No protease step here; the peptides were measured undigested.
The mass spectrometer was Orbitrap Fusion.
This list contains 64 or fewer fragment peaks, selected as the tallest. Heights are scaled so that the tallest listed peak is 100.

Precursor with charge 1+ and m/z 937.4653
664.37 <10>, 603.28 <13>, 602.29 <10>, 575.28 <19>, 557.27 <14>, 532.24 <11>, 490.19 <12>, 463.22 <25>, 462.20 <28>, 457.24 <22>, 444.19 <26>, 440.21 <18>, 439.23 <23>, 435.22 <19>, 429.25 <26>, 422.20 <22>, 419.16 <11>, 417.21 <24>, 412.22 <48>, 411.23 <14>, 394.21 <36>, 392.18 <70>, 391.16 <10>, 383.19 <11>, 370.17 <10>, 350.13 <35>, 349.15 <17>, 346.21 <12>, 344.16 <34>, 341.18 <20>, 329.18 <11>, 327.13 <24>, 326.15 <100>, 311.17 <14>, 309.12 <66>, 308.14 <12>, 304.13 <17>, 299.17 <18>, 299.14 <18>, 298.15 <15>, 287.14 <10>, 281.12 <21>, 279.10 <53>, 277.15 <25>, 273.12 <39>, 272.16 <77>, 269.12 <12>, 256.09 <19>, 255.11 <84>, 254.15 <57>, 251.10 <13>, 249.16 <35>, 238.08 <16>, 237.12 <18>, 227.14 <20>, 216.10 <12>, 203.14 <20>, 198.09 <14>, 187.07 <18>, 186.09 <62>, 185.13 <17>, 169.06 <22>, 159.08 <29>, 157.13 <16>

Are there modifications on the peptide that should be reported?
Negative.

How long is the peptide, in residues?
Peptide length = 9 residues.

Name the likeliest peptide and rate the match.
1) GQSALYDAL 0.99

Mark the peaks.
326.15 [b4-H2O] | 272.16 [SAL internal] | 392.18 [LYD internal] | 186.09 [b2] | 254.15 [SAL-H2O internal] | 273.12 [b3] | 350.13 [YDA internal] | 344.16 [b4] | 429.25 [a5] | 463.22 [y4-H2O] | 327.13 [b4-NH3] | 439.23 [b5-H2O] | 457.24 [b5] | 203.14 [y2] | 435.22 [SALY internal] | 440.21 [b5-NH3] | 185.13 [y2-H2O] | 603.28 [b6-NH3] | 269.12 [QSA-H2O internal] | 287.14 [QSA internal] | 602.29 [b6-H2O]